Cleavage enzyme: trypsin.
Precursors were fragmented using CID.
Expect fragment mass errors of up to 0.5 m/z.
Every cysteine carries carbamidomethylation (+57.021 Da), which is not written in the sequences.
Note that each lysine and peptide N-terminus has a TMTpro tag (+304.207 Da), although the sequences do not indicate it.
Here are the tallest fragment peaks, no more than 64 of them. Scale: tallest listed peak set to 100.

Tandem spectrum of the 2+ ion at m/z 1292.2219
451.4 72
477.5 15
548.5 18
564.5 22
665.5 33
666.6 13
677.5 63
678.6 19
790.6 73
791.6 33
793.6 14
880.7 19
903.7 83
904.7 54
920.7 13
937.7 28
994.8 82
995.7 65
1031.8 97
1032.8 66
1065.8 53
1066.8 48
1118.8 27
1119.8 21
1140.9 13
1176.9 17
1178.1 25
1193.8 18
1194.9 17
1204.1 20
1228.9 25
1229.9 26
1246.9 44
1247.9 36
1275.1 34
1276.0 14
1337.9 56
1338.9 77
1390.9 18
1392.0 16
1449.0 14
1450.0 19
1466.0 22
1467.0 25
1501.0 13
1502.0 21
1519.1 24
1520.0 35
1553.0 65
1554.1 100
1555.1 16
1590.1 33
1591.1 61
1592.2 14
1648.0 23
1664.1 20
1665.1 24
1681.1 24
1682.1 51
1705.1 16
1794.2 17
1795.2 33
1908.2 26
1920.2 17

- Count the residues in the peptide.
  It contains 20 residues.

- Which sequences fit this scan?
  1. TAAELLQSQGSQAGGSQTLK, probability 0.99

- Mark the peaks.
  y1 at 451.4, y2 at 564.5, y3 at 665.5, y4 at 793.6, y5 at 880.7, y6 at 937.7, y7 at 994.8, y8 at 1065.8, y9 at 1193.8, y11 at 1337.9, y12 at 1466.0, y13 at 1553.0, y14 at 1681.1, y15 at 1794.2, b2 at 477.5, b3 at 548.5, b4 at 677.5, b5 at 790.6, b6 at 903.7, b7 at 1031.8, b8 at 1118.8, b9 at 1246.9, b11 at 1390.9, b12 at 1519.1, b13 at 1590.1, y6-NH3 at 920.7, y9-NH3 at 1176.9, y12-NH3 at 1449.0, y14-NH3 at 1664.1, b9-H2O at 1228.9, b9-NH3 at 1229.9, b12-H2O at 1501.0, b12-NH3 at 1502.0, y3 isotope at 666.6, b4 isotope at 678.6, b5 isotope at 791.6, b6 isotope at 904.7, y7 isotope at 995.7, b7 isotope at 1032.8, b8 isotope at 1119.8, b9 isotope at 1247.9, b11 isotope at 1392.0, y12 isotope at 1467.0, y14-NH3 isotope at 1665.1

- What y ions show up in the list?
  y1, y2, y3, y4, y5, y6, y7, y8, y9, y11, y12, y13, y14 and y15.

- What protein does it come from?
  Septin-6 (SEPTIN6, Q14141), residues 401 to 420.

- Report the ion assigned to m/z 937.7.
  The ion at m/z 937.7 is y6, corresponding to the last 6 residues (GSQTLK), charge 1+.

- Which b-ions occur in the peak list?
  b2, b3, b4, b5, b6, b7, b8, b9, b11, b12 and b13.